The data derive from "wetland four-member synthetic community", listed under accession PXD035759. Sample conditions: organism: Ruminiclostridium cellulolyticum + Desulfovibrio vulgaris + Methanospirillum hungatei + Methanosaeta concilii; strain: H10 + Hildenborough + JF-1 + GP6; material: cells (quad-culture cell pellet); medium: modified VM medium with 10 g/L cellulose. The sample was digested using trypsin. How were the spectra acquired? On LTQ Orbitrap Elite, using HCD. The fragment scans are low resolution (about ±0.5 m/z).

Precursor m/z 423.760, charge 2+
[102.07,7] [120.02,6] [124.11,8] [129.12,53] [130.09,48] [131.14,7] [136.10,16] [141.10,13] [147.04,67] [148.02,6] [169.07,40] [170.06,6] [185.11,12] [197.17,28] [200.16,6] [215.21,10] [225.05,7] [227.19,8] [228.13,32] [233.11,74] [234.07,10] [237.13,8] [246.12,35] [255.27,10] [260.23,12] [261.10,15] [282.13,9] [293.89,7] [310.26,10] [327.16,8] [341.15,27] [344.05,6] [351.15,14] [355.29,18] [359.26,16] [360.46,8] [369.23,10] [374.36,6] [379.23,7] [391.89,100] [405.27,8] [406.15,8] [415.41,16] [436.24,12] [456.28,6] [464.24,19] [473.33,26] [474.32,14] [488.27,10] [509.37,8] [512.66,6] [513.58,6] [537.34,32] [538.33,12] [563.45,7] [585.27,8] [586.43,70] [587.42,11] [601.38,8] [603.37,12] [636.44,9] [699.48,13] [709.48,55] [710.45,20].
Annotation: 233.11 = a2, 586.43 = y5, 147.04 = y1, 129.12 = y1-H2O, 246.12 = y2, 228.13 = y2-H2O, 473.33 = y4, 359.26 = y3, 261.10 = b2, 699.48 = y6, 587.42 = y5 iso1, 488.27 = b4, 237.13 = y4^2, 601.38 = b5, 293.89 = y5^2, 456.28 = y4-NH3, 120.02 = a1
Match: M[+15.9949]ILNIVK [0.99]
Modifications: oxidation on M1
Theoretical neutral mass: 845.5045 Da
From protein: ABC transporter related (Ccel_1177, B8I034)
Position in protein: 47-53
Observed mass: 845.505 Da
Order not shown by the fragments: none